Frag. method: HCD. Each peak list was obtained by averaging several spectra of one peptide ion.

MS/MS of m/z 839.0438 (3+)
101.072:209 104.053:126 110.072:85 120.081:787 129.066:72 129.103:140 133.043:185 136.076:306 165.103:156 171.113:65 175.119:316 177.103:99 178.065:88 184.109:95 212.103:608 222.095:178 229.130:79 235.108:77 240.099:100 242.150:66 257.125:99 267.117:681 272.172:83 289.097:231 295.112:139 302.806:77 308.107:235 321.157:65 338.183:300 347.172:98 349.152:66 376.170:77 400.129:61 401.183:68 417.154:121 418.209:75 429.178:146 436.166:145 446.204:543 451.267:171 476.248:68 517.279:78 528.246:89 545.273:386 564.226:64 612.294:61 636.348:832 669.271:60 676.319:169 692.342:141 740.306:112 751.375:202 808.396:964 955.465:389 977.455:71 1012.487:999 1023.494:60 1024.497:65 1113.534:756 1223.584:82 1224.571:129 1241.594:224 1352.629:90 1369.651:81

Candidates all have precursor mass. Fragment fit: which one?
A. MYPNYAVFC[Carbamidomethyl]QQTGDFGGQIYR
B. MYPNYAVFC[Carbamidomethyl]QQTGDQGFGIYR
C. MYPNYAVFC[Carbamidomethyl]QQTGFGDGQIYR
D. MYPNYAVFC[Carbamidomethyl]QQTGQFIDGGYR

C.

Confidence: confident
Annotation:
ion	m/z
y1	175.119
y2	338.183
y3	451.267
y5	636.348
y6	751.375
y7	808.396
y8	955.465
y9	1012.487
y10	1113.534
y11	1241.594
y12	1369.651
b2	295.112
b5	669.271
b6	740.306
y2-17	321.157
y11-18	1223.584
y11-17	1224.571
y11-18^2	612.294
y12-17	1352.629
y12-18^2	676.319
a2	267.117
internal AV	171.113
internal PN-28	184.109
internal PN	212.103
internal QQ-28	229.130
internal YA	235.108
internal QI	242.150
internal QQ	257.125
internal C[Carbamidomethyl]Q	289.097
internal FC[Carbamidomethyl]	308.107
internal NYA	349.152
internal C[Carbamidomethyl]QQ	417.154
internal FC[Carbamidomethyl]Q	436.166
internal PNYA	446.204
internal PNYAV	545.273
internal FC[Carbamidomethyl]QQ	564.226
internal PNYAVF	692.342
imm. Q	101.072
imm. M	104.053
imm. F	120.081
imm. C(cam)	133.043
imm. Y	136.076